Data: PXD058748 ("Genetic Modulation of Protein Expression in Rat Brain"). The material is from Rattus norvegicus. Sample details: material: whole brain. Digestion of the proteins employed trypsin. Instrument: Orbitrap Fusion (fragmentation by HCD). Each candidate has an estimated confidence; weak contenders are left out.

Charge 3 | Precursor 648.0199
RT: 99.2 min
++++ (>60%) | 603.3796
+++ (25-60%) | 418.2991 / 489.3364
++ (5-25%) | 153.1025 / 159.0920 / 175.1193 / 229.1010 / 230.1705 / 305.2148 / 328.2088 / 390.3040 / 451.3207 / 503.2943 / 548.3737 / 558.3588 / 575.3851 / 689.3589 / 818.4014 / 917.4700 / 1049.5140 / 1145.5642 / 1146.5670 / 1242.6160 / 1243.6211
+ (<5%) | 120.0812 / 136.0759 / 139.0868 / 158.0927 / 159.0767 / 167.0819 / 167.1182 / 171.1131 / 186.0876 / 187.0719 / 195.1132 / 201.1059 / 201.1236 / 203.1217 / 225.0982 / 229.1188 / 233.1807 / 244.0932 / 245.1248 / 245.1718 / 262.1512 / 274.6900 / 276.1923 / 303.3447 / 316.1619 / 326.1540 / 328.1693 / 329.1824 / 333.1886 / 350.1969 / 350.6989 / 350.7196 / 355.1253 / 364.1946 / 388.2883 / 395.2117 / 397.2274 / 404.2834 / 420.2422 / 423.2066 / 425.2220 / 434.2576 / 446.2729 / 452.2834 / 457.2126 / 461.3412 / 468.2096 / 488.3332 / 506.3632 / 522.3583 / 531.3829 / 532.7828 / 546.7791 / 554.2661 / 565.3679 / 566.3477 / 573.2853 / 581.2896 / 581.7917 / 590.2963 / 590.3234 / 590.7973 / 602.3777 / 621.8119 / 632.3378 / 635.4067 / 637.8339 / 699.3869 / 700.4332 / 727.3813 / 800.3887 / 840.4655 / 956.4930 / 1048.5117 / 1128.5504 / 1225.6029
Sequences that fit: {"(tmtpro)-LANPPPMVEGEGLASR": 0.99}
PTMs: a TMTpro tag on the N-terminus | Monoisotopic mass: 1941.0314 Da | Precursor error: +3.3 ppm | Explained intensity: 72% | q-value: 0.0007 | Source protein: Ankyrin-3 (Ank3, O70511) | Residues: 1038-1053 | Stretches of unproven order: none
Fragment matches: 158.0927 y1-NH3, 159.0767 internal-AS, 167.1182 internal-PP-CO, 171.1131 internal-GL, 175.1193 y1, 186.0876 internal-AN, 187.0719 internal-EG, 195.1132 internal-PP, 201.1059 internal-PM-CO, 201.1236 internal-VE-CO, 229.1010 internal-PM, 229.1188 internal-VE, 244.0932 internal-GEG, 245.1248 y2-NH3, 262.1512 y2, 305.2148 whole tag, 316.1619 y3-NH3, 326.1540 internal-PPM, 328.1693 internal-PMV, 329.1824 internal-GLAS, 333.1886 y3, 390.3040 a1, 418.2991 b1, 423.2066 internal-PPPM, 425.2220 internal-PPMV, 446.2729 y4, 457.2126 internal-PMVE, 461.3412 a2, 489.3364 b2, 503.2943 y5, 554.2661 internal-PPMVE, 573.2853 y11 2+, 575.3851 a3, 603.3796 b3, 621.8119 y12 2+, 632.3378 y6, 689.3589 y7, 700.4332 b4, 800.3887 y8-H2O, 818.4014 y8, 917.4700 y9, 1048.5117 y10, 1049.5140 y10 iso1, 1145.5642 y11, 1146.5670 y11 iso1, 1242.6160 y12, 1243.6211 y12 iso1